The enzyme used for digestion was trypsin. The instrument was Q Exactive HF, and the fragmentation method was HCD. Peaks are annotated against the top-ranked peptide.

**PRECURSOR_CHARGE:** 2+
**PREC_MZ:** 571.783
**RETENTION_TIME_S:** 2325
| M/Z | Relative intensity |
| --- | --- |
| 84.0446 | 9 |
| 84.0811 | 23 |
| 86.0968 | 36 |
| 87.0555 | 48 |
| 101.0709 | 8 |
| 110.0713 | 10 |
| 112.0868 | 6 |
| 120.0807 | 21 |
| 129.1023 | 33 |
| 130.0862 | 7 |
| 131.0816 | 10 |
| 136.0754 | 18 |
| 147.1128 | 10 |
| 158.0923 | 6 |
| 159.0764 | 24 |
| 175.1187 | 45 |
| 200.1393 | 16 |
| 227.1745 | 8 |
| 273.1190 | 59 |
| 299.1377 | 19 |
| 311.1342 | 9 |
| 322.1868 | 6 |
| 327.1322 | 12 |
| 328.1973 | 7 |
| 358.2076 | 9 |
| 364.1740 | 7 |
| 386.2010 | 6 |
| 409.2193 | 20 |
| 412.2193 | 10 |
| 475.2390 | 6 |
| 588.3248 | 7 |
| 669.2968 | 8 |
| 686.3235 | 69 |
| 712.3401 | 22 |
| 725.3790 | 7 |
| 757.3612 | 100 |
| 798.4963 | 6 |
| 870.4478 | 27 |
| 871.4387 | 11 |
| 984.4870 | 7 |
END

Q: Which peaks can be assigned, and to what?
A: 175.1187 = y1 +R, 322.1868 = y2 +F, 409.2193 = y3 +S, 686.3235 = y5 +NY, 757.3612 = y6 +A, 870.4478 = y7 +L, 984.4870 = y8 +N, 159.0764 = b2 +TG, 273.1190 = b3 +N, 386.2010 = b4 +L, 158.0923 = y1-NH3, 669.2968 = y5-NH3, 131.0816 = a2, 358.2076 = a4, 86.0968 = imm(L/I), 87.0555 = imm(N), 112.0868 = imm(R-NH3), 120.0807 = imm(F), 136.0754 = imm(Y)

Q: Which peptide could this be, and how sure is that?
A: TGNLANYSFR [0.99]

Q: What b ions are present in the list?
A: b2, b3 and b4.

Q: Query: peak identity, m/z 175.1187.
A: m/z 175.1187 is assigned as y1, that is, the last residue (R), charge 1+.

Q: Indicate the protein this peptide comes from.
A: Thymidine kinase (tdk, A0A1H4KQ86, Maribacter dokdonensis), residues 153 to 162; it is shared, with other genes numbering 1.

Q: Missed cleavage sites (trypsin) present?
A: Zero.